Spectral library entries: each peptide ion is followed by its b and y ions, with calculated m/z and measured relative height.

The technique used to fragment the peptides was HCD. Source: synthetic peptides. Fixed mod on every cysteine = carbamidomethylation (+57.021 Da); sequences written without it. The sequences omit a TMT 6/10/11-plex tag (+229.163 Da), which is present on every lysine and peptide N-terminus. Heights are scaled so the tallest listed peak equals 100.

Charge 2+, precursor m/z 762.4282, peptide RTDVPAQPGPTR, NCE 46
175.12; I=44.0 (y1) | 373.22; I=6.0 (y3) | 386.27; I=23.0 (b1) | 435.26; I=12.0 (b6++) | 487.32; I=8.0 (b2) | 499.29; I=10.0 (b7++) | 527.29; I=37.0 (y5) | 602.35; I=100.0 (b3) | 701.41; I=15.0 (b4) | 798.47; I=5.0 (b5) |
823.44; I=33.0 (y8) | 869.50; I=23.0 (b6) | 922.51; I=69.0 (y9) | 997.56; I=13.0 (b7) | 1037.54; I=8.0 (y10) | 1138.59; I=7.0 (y11) | 1151.64; I=4.0 (b9)

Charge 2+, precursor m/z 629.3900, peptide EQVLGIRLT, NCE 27
120.07; I=2.0 (y1) | 233.15; I=5.0 (y2) | 359.21; I=27.0 (b1) | 389.25; I=6.0 (y3) | 487.27; I=12.0 (b2) | 502.33; I=2.0 (y4) | 513.32; I=100.0 (b7++) | 559.36; I=10.0 (y5) | 569.86; I=63.0 (b8++) | 586.34; I=16.0 (b3) |
672.44; I=10.0 (y6) | 699.42; I=17.0 (b4) | 756.45; I=14.0 (b5) | 771.51; I=7.0 (y7) | 869.53; I=11.0 (b6) | 899.57; I=16.0 (y8)

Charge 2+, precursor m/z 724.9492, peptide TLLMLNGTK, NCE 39
331.22; I=80.0 (b1) | 376.28; I=61.0 (y1) | 444.30; I=98.0 (b2) | 477.32; I=21.0 (y2) | 534.34; I=45.0 (y3) | 557.39; I=100.0 (b3) | 648.39; I=54.0 (y4) | 688.43; I=73.0 (b4) | 761.47; I=44.0 (y5) | 801.51; I=30.0 (b5) |
892.51; I=37.0 (y6) | 915.55; I=16.0 (b6) | 972.57; I=7.0 (b7) | 1005.60; I=20.0 (y7) | 1073.62; I=6.0 (b8) | 1118.68; I=13.0 (y8)

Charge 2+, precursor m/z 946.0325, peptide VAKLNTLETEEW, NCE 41
205.10; I=15.0 (y1) | 329.24; I=36.0 (b1) | 400.28; I=24.0 (b2) | 543.36; I=95.0 (b6++) | 599.90; I=55.0 (b7++) | 664.42; I=100.0 (b8++) | 714.94; I=27.0 (b9++) | 757.53; I=32.0 (b3) | 779.47; I=14.0 (b10++) | 843.99; I=4.0 (b11++) |
870.62; I=18.0 (b4) | 984.66; I=31.0 (b5) | 1085.71; I=13.0 (b6) | 1198.79; I=9.0 (b7) | 1327.83; I=9.0 (b8)

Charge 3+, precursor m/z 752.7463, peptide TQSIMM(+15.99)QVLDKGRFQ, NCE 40
147.08; I=18.7 (y1) | 294.14; I=13.2 (y2) | 331.22; I=33.0 (b1) | 432.77; I=100.0 (y5++) | 459.28; I=31.9 (b2) | 490.28; I=4.4 (y6++) | 507.27; I=18.7 (y4) | 546.31; I=78.0 (b3) | 546.82; I=4.4 (y7++) | 659.39; I=84.6 (b4) |
660.39; I=30.8 (y9++) | 790.43; I=60.4 (b5) | 864.53; I=41.7 (y5) | 875.49; I=4.4 (b11++) | 937.47; I=5.5 (b6) | 979.55; I=17.6 (y6) | 982.05; I=9.9 (b13++) | 1092.64; I=22.0 (y7) | 1191.70; I=11.0 (y8) | 1319.76; I=6.6 (y9)

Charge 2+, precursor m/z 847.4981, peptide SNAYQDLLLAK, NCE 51
317.20; I=63.0 (b1) | 376.28; I=33.0 (y1) | 431.25; I=100.0 (b2) | 447.31; I=25.0 (y2) | 502.28; I=72.0 (b3) | 560.40; I=9.0 (y3) | 665.35; I=30.0 (b4) | 673.48; I=4.0 (y4) | 786.57; I=1.0 (y5) | 793.40; I=14.0 (b5) |
908.43; I=71.0 (b6) | 1021.52; I=5.0 (b7)

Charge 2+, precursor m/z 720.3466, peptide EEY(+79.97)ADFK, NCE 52
359.21; I=100.0 (b1) | 376.28; I=37.0 (y1) | 488.26; I=78.0 (b2) | 523.34; I=33.0 (y2) | 638.37; I=4.0 (y3) | 709.41; I=3.0 (y4) | 731.29; I=10.0 (b3) | 802.32; I=2.0 (b4) | 917.35; I=7.0 (b5)

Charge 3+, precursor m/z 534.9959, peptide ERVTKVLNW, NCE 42
205.10; I=38.2 (y1) | 258.16; I=35.3 (b2++) | 319.14; I=20.6 (y2) | 359.21; I=26.5 (b1) | 515.31; I=20.6 (b2) | 536.85; I=41.2 (b5++) | 586.38; I=64.7 (b6++) | 622.89; I=100.0 (y8++) | 642.92; I=29.4 (b7++) | 699.95; I=50.0 (b8++) |
715.43; I=76.5 (b4) | 888.55; I=14.7 (y5)

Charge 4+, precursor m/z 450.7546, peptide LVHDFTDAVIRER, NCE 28
175.12; I=8.0 (y1) | 287.18; I=1.0 (y4++) | 290.19; I=53.0 (b3++) | 304.16; I=2.0 (y2) | 336.71; I=1.0 (y5++) | 343.25; I=15.0 (b1) | 347.71; I=81.0 (b4++) | 372.23; I=64.0 (y6++) | 421.24; I=11.0 (b5++) | 429.74; I=13.0 (y7++) |
442.32; I=90.0 (b2) | 453.57; I=26.0 (y11+++) | 471.77; I=3.0 (b6++) | 480.27; I=51.0 (y8++) | 486.59; I=2.0 (y12+++) | 529.28; I=26.0 (b7++) | 542.63; I=3.0 (b12+++) | 553.80; I=81.0 (y9++) | 564.80; I=9.0 (b8++) | 573.35; I=1.0 (y4) |
579.38; I=4.0 (b3) | 611.31; I=100.0 (y10++) | 679.84; I=3.0 (y11++) | 694.41; I=3.0 (b4)

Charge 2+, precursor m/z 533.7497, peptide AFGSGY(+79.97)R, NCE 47
175.12; I=100.0 (y1) | 301.21; I=69.0 (b1) | 418.15; I=6.0 (y2) | 448.28; I=31.0 (b2) | 475.17; I=9.0 (y3) | 505.30; I=29.0 (b3) | 562.20; I=9.0 (y4) | 592.33; I=32.0 (b4) | 619.22; I=21.0 (y5) | 649.35; I=39.0 (b5) |
766.29; I=16.0 (y6)

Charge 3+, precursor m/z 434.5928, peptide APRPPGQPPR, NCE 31
175.12; I=100.0 (y1) | 277.68; I=66.0 (b3++) | 301.21; I=35.0 (b1) | 326.18; I=11.0 (y6++) | 369.22; I=45.0 (y3) | 374.71; I=55.0 (y7++) | 403.25; I=28.0 (b6++) | 467.28; I=94.0 (b7++) | 501.29; I=22.0 (y9++) | 515.80; I=10.0 (b8++) |
554.30; I=22.0 (y5) | 564.33; I=28.0 (b9++) | 651.36; I=39.0 (y6) | 748.41; I=48.0 (y7)

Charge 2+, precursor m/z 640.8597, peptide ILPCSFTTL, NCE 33
132.10; I=9.0 (y1) | 233.15; I=55.0 (y2) | 334.20; I=6.0 (y3) | 343.25; I=18.0 (b1) | 456.34; I=100.0 (b2) | 553.39; I=3.0 (b3) | 713.42; I=41.0 (b4) | 800.45; I=77.0 (b5) | 947.52; I=53.0 (b6) | 1048.57; I=22.0 (b7)

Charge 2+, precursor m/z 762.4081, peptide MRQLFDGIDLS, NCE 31
219.13; I=2.0 (y2) | 453.27; I=1.0 (b5++) | 510.78; I=51.0 (b6++) | 539.29; I=7.0 (b7++) | 595.83; I=8.0 (b8++) | 653.34; I=100.0 (b9++) | 709.89; I=20.0 (b10++) | 1020.55; I=2.0 (b6) | 1077.57; I=2.0 (b7) | 1190.66; I=3.0 (b8) |
1305.68; I=4.0 (b9)

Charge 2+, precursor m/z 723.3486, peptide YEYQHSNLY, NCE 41
182.08; I=3.0 (y1) | 295.17; I=2.0 (y2) | 393.23; I=20.0 (b1) | 475.73; I=10.0 (b5++) | 496.24; I=4.0 (y4) | 519.25; I=8.0 (b6++) | 522.28; I=95.0 (b2) | 576.27; I=2.0 (b7++) | 685.34; I=73.0 (b3) | 813.40; I=100.0 (b4) |
950.46; I=2.0 (b5)